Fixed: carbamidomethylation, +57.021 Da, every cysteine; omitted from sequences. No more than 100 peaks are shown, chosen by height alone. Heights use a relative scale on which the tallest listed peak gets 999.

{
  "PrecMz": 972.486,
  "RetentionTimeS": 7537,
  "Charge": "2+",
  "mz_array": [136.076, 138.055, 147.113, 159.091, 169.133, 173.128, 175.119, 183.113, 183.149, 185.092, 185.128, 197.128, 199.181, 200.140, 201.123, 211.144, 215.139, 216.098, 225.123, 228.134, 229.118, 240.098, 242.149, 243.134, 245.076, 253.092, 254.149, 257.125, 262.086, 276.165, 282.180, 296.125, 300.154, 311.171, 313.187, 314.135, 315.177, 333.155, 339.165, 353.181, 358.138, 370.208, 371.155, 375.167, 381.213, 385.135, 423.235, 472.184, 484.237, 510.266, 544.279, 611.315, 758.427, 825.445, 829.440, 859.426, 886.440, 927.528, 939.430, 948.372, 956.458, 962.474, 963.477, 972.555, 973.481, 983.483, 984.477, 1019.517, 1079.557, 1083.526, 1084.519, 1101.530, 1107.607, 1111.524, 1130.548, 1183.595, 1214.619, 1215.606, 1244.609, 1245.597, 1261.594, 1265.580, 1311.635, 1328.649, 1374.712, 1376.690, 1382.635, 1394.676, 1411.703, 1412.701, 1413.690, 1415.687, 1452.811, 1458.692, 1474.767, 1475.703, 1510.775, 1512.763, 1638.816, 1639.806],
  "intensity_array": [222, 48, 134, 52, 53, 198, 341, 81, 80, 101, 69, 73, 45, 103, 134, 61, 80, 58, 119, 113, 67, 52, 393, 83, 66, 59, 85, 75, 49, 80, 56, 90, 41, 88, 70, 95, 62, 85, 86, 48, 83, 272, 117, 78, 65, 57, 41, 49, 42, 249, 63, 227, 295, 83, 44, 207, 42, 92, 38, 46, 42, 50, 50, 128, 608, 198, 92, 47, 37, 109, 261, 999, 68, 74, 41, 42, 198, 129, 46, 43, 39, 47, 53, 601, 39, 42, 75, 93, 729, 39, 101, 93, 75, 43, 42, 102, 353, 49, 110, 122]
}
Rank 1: LQQVM(+15.99)NIQNTFTSFTR [confident, 99%]
Modifications: oxidation on M5
Calculated monoisotopic mass: 1942.9571 Da
Matched intensity: 45%
Cleavages seen: 12 of 15
Measured neutral mass: 1942.957 Da
Residues whose order the peaks leave open: L1-Q2, Q8-N9, T10-F11
Peak identities: 175.119 is y1; 225.123 is b2-NH3; 242.149 is b2; 276.165 is y2; 353.181 is b3-NH3; 370.208 is b3; 375.167 is int QVM(+15.99); 423.235 is y3; 510.266 is y4; 611.315 is y5; 859.426 is y7; 956.458 is y8-NH3; 963.477 is precursor-H2O++; 1083.526 is y9-H2O; 1084.519 is y9-NH3; 1101.530 is y9; 1214.619 is y10; 1311.635 is y11-NH3; 1328.649 is y11; 1411.703 is y12-CH4SO; 1412.701 is y12-CH4SO iso1; 1475.703 is y12; 1638.816 is y14-CH4SO; 1639.806 is y14-CH4SO iso1

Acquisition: The sample originates from Schistosoma mansoni. Proteins were subjected to digestion with trypsin.